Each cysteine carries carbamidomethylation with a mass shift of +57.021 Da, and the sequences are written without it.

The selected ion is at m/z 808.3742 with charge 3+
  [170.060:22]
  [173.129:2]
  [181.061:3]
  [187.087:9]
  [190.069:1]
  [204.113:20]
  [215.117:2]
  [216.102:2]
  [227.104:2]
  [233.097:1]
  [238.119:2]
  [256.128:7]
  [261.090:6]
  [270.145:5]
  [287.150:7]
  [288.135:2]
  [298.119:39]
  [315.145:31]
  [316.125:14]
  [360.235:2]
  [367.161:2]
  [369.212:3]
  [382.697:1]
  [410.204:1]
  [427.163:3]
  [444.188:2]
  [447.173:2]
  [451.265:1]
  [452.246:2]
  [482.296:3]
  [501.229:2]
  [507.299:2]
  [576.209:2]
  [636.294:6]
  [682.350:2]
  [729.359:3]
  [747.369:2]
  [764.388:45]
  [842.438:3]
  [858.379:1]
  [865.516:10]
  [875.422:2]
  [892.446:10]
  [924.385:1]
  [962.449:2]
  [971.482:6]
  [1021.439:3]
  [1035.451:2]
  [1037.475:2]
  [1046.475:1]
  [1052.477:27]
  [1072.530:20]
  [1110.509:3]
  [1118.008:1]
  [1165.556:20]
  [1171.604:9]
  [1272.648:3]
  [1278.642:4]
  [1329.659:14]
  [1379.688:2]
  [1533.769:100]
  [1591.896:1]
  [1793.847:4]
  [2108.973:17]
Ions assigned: 360.235 [y3 +GRK] | 507.299 [y4 +F] | 764.388 [y6 +PC] | 382.697 [y6 2+] | 892.446 [y7 +Q] | 1052.477 [y8 +C] | 1165.556 [y9 +L] | 1278.642 [y10 +L] | 1379.688 [y11 +T] | 1533.769 [y13 +PG] | 1793.847 [y15 +ME] | 2108.973 [y17 +WE] | 315.145 [b2 +WQ] | 501.229 [b3 +W] | 875.422 [y7-NH3] | 1035.451 [y8-NH3] | 1046.475 [y17-NH3 2+] | 1110.509 [y18-NH3 2+] | 298.119 [b2-NH3] | 287.150 [a2] | 227.104 [EP internal] | 233.097 [EM-CO internal] | 238.119 [PGT-H2O internal] | 256.128 [PGT internal] | 261.090 [EM internal] | 369.212 [PGTL internal] | 444.188 [QWE internal] | 482.296 [PGTLL internal] | 576.209 [WEME internal]
Assignment: WQWEMEPGTLLCQPCFGRK
Confidence: firm, 99%
Chemical formula: C108H159N29O29S3
Calculated monoisotopic mass: 2422.1021 Da
Intensity explained: 65%
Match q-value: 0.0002
Source protein: Uncharacterized protein (NVIE_014540, A0A060HK71)
Observed mass: 2422.101 Da

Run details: Origin (species): Nitrososphaera viennensis EN76. Experimental condition: strain: EN76; material: cells; treatment: copper limitation (TETA chelator); time: 13 days; extract: TRIzol protein extract. Proteolysis was carried out with trypsin. Instrument for these spectra: Q Exactive Plus. Peaks come from MaxQuant's processed lists, in which most multiply charged fragments are given as 1+.